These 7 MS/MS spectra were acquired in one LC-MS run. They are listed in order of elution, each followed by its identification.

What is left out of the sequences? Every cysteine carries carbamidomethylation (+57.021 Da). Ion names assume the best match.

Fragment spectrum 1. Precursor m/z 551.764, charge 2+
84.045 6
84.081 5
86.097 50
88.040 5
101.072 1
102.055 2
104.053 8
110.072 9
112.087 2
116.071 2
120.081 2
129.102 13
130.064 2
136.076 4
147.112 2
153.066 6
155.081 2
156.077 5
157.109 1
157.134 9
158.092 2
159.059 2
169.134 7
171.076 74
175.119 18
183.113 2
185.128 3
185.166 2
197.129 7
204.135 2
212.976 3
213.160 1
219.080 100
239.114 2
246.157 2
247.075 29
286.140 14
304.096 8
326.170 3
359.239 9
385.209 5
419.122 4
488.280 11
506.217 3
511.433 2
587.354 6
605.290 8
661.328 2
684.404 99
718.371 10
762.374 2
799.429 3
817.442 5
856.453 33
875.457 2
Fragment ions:
175.119,y1
246.157,y2
359.239,y3
488.280,y4
587.354,y5
684.404,y6
799.429,y7
856.453,y8
247.075,b2
304.096,b3
419.122,b4
157.109,y1-H2O
158.092,y1-NH3
88.040,a1
219.080,a2
157.134,internal-LA-CO
169.134,internal-PV-CO
185.128,internal-LA
197.129,internal-PV
326.170,internal-PVE
84.045,immonium E-H2O
86.097,immonium L/I
102.055,immonium E
104.053,immonium M
112.087,immonium R-NH3
Assignment: DMGDPVELAR (near certain)
Theoretical neutral mass: 1101.5125 Da
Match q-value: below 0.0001
Source protein: Imidazole glycerol phosphate synthase subunit HisF (hisF, A0ACD4BB62)

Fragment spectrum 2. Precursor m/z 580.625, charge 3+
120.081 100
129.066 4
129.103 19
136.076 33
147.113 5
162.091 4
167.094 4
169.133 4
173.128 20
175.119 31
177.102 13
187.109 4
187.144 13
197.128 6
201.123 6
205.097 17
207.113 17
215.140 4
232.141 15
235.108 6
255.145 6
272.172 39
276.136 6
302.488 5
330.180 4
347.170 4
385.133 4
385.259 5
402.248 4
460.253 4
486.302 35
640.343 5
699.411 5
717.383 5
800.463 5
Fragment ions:
175.119,y1
272.172,y2
385.259,y3
486.302,y4
699.411,y6
800.463,y7
205.097,b2
276.136,b3
255.145,y2-NH3
177.102,a2
129.066,internal-GA
173.128,internal-VT-CO
187.144,internal-TI-CO
197.128,internal-TI-H2O
201.123,internal-VT
207.113,internal-AY-CO
215.140,internal-TI
235.108,internal-AY
120.081,immonium F
136.076,immonium Y
Assignment: FGAYVTDGETNVTIPR (near certain)
Theoretical neutral mass: 1738.8526 Da
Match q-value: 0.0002

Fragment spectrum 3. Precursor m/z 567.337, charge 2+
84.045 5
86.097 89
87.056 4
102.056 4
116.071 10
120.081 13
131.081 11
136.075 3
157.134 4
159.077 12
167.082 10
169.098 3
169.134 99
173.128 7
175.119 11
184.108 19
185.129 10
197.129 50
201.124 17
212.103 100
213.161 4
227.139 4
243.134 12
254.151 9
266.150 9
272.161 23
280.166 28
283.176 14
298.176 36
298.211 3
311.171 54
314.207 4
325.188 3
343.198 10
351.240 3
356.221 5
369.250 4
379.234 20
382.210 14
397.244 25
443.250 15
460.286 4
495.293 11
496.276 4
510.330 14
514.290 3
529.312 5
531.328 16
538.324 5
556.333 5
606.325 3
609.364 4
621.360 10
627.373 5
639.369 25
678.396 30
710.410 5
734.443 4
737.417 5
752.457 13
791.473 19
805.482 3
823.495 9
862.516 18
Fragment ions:
175.119,y1
460.286,y4
531.328,y5
678.396,y6
791.473,y7
862.516,y8
159.077,b2
272.161,b3
343.198,b4
254.151,b3-H2O
325.188,b4-H2O
131.081,a2
298.211,internal-LAL
369.250,internal-ALAL
86.097,immonium L/I
120.081,immonium F
Assignment: SALALFAALTR (near certain)
Theoretical neutral mass: 1132.6604 Da
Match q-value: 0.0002

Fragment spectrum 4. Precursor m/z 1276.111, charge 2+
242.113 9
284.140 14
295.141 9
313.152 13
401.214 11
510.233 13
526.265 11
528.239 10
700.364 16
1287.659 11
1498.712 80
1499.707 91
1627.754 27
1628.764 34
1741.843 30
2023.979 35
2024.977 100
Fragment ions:
401.214,y3
700.364,y6
1498.712,y13
1627.754,y14
2023.979,y17
242.113,b3
313.152,b4
528.239,b6
295.141,b4-H2O
510.233,b6-H2O
284.140,internal-PW
526.265,internal-PWLE
1499.707,y13 iso1
1628.764,y14 iso1
Assignment: SGPASQPWLEPDVCDVIGELPER (very likely)
Theoretical neutral mass: 2550.2061 Da
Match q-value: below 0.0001

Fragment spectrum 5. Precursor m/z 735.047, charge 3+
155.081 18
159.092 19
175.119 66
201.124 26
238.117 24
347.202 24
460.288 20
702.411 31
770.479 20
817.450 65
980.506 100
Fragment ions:
175.119,y1
347.202,y3
460.288,y4
702.411,y6
817.450,y7
980.506,y8
155.081,internal-PG
201.124,internal-VT
Assignment: LGYTSFVTPGTVYDLELATR (very likely)
Theoretical neutral mass: 2202.1208 Da
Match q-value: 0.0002

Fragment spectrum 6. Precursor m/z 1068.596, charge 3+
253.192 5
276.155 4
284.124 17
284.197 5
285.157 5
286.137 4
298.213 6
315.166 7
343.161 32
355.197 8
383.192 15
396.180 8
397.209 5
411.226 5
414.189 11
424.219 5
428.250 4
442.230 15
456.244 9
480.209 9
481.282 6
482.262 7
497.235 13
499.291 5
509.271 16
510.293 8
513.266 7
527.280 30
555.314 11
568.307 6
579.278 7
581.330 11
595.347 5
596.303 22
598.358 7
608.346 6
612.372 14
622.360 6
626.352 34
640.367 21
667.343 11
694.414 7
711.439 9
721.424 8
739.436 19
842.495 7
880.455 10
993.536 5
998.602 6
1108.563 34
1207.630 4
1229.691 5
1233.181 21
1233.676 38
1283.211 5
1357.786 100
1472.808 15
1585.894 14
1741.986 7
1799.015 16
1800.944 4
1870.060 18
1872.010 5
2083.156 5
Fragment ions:
276.155,y2
842.495,y8
998.602,y9
1357.786,y12
1472.808,y13
1585.894,y14
1741.986,y16
1799.015,y17
1870.060,y18
2083.156,y20
1233.181,y24^2
298.213,b3
527.280,b6
640.367,b7
739.436,b8
509.271,b6-H2O
622.360,b7-H2O
721.424,b8-H2O
499.291,a6
612.372,a7
711.439,a8
284.124,internal-PDA
285.157,internal-AVN
343.161,internal-LGGD
355.197,internal-PGIS
383.192,internal-VPDA
497.235,internal-PDAVN
596.303,internal-PDAVNV
1233.676,y24^2 iso1
Assignment: LALGGDLVPDAVNVAGGVIDPYVRPGISLVEK (very likely)
Theoretical neutral mass: 3202.7602 Da
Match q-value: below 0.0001

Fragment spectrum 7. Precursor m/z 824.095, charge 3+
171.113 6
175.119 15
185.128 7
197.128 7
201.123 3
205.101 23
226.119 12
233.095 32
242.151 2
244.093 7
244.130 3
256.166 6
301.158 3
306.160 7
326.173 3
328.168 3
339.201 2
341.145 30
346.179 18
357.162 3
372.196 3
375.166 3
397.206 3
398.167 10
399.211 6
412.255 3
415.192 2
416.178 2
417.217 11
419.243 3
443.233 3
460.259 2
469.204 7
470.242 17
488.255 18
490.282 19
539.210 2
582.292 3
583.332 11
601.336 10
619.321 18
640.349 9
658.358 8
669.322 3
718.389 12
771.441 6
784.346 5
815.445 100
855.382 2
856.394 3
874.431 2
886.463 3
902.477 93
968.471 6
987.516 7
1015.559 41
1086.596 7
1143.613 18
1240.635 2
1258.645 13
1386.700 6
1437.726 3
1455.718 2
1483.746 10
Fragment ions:
175.119,y1
306.160,y2
419.243,y3
490.282,y4
619.321,y5
718.389,y6
815.445,y7
902.477,y8
1015.559,y9
1086.596,y10
1143.613,y11
1258.645,y12
1386.700,y14
1483.746,y15
233.095,b2
346.179,b3
417.217,b4
488.255,b5
601.336,b6
658.358,b7
771.441,b8
886.463,b9
987.516,b10
1455.718,b16
301.158,y5-H2O^2
443.233,y8-NH3^2
1240.635,y12-H2O
328.168,b3-H2O
399.211,b4-H2O
470.242,b5-H2O
583.332,b6-H2O
640.349,b7-H2O
205.101,a2
460.259,a5
171.113,internal-LG
185.128,internal-LA
197.128,internal-PV
201.123,internal-LS
226.119,internal-PGA
242.151,internal-ALG
244.093,internal-GAD
256.166,internal-LAA
326.173,internal-PVE
341.145,internal-PGAD
397.206,internal-PVEA
398.167,internal-PGADG
469.204,internal-PGADGA
Assignment: TMLAALGLDTPGADGALSPVEALMR (near certain)
Theoretical neutral mass: 2469.2607 Da
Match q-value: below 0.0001

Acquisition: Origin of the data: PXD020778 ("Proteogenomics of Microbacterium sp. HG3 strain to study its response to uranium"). Taxonomy: Microbacterium sp. Conditions of this sample: strain: HG3. The sample was digested using trypsin. Instrument used: Q Exactive HF.